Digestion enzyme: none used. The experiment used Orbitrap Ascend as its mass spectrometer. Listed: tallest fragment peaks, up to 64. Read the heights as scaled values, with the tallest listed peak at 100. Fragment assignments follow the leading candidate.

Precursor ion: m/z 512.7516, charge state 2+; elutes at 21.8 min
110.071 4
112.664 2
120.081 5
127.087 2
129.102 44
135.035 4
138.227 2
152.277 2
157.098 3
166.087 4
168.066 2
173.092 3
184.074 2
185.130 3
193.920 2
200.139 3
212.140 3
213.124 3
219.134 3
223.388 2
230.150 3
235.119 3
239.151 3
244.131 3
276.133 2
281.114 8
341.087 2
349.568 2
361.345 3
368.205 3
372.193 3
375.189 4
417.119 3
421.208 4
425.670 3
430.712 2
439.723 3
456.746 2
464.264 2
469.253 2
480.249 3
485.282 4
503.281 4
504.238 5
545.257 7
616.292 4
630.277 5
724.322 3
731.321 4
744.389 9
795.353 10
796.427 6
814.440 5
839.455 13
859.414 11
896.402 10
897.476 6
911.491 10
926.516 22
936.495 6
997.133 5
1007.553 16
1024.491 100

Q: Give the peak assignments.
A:
y1 +F	166.09
y2 +D	281.11
y4 +AK	480.25
y6 +ED	724.32
y7 +A	795.35
y8 +T	896.40
b2 +KT	230.15
b5 +AED	545.26
b6 +A	616.29
b7 +K	744.39
b8 +D	859.41
b2-H2O	212.14
b2-NH3	213.12
b8-H2O 2+	421.21
parent-NH3 2+	504.24
parent	1024.49
F immonium	120.08

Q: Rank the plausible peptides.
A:
  KTAEDAKDF, probability 99%